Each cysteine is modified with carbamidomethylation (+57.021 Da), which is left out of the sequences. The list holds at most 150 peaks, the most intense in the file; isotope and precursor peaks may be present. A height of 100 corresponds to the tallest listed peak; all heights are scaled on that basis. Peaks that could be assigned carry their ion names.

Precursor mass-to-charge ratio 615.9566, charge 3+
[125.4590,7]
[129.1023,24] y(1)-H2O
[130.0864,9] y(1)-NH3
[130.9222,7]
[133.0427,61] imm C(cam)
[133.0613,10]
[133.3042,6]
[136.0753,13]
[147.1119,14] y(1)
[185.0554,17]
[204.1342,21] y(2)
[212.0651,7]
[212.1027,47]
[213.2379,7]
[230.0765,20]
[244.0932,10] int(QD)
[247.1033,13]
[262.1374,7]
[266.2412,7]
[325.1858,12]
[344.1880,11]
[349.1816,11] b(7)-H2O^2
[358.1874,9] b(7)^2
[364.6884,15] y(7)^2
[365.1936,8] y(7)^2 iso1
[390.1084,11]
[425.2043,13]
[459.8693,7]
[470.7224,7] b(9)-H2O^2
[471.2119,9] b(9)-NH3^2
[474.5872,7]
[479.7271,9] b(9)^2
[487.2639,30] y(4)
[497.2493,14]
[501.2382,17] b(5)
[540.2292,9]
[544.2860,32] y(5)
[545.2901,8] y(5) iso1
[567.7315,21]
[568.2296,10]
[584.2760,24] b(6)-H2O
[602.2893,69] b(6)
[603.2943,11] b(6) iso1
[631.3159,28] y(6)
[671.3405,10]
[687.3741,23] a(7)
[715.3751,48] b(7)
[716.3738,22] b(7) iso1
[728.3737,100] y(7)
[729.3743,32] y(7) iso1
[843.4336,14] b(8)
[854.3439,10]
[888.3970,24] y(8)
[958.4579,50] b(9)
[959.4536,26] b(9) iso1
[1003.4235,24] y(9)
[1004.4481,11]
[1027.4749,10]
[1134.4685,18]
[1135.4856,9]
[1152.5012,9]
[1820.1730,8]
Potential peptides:
  SGREATLQDCPSGPWGK, probability 0.99
Precursor error: +0.2 ppm; Matched intensity: 68%; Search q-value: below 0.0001; Organism: Homo sapiens; Termini: one end was not made by the enzyme

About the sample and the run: Source species: Homo sapiens. Experimental condition: material: L-PRF conditioned medium; extract: conditioned medium, 3 kDa ultrafiltration. Enzyme used for proteolysis: trypsin. Recorded with HCD fragmentation (instrument: LTQ Orbitrap Elite).